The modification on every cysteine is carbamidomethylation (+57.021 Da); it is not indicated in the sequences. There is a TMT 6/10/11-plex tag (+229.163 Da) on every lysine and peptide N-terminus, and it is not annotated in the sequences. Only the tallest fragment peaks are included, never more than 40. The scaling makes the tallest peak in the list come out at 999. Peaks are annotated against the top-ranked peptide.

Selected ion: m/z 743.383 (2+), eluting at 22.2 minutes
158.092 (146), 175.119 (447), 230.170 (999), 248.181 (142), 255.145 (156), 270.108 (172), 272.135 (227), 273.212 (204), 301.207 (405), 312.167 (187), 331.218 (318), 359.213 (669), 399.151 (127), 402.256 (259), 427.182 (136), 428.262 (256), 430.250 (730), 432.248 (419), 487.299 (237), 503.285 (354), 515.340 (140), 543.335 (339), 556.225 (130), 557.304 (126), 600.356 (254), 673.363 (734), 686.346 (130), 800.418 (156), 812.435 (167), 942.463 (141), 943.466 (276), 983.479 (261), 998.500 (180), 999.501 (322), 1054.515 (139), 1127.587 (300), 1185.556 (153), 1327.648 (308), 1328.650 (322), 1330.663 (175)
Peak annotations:
ion	m/z
y1 +R	175.119
y4 +VGP	428.262
y5 +E	557.304
y6 +E	686.346
y9 +PAE	983.479
y10 +A	1054.515
y11 +M	1185.556
b1 +A	301.207
b2 +M	432.248
b3 +A	503.285
b6 +PAE	800.418
y1-17	158.092
y2-17	255.145
y3-17	312.167
a1	273.212
int(PAEE)	427.182
int(PAEEE)	556.225
tag ion	230.170
Proposed sequence: AMAPAEEEVGPR
Posterior probability: 99%
Alternatives: n/a
Theoretical neutral mass: 1484.7496 Da
Bond coverage: 7 of 11
Protein's organism: Rattus norvegicus
Measured neutral mass: 1484.751 Da
Order not shown by the fragments: P4-E6, V9-P11
Looks chimeric with: EAIGPDGEVVNR, 2+, precursor 742.90. Ions: b2 430.250, y4 487.299, b3 543.335, b4 600.356, y6 673.363, b6 812.435, y9 942.463, b8 998.500

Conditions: Sampled organism(s): Rattus norvegicus. Experimental condition: material: whole brain. enzyme=trypsin. Instrument: Orbitrap Fusion (fragmentation by HCD).